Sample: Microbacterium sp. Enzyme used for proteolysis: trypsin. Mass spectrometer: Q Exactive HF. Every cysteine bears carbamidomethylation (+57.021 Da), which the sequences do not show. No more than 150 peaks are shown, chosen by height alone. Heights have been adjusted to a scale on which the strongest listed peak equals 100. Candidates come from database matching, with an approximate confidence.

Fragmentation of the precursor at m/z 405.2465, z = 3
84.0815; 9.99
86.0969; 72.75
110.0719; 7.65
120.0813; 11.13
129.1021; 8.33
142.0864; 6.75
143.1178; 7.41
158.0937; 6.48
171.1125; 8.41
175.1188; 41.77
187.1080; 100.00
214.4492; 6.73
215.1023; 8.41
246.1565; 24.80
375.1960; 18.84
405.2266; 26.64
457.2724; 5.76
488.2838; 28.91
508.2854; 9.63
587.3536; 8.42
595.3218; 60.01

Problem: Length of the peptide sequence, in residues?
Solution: Residues: 12.

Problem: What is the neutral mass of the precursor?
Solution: The value is 1212.718 Da, the product of (m/z − 1.00728) and 3.

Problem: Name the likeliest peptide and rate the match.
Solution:
1. KAGLSVAVLEAR	0.99

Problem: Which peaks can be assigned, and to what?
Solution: 84.08 (imm K-NH3) | 86.10 (imm L/I) | 143.12 (internal-GL-CO) | 158.09 (y1-NH3) | 171.11 (internal-GL) | 175.12 (y1) | 187.11 (internal-SV) | 246.16 (y2) | 375.20 (y3) | 457.27 (b5) | 488.28 (y4) | 587.35 (y5)

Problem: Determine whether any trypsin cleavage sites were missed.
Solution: After K1; 1 in total.

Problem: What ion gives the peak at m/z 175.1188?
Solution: The ion y1 gives the peak at m/z 175.1188; it corresponds to the last residue (R), charge 1+.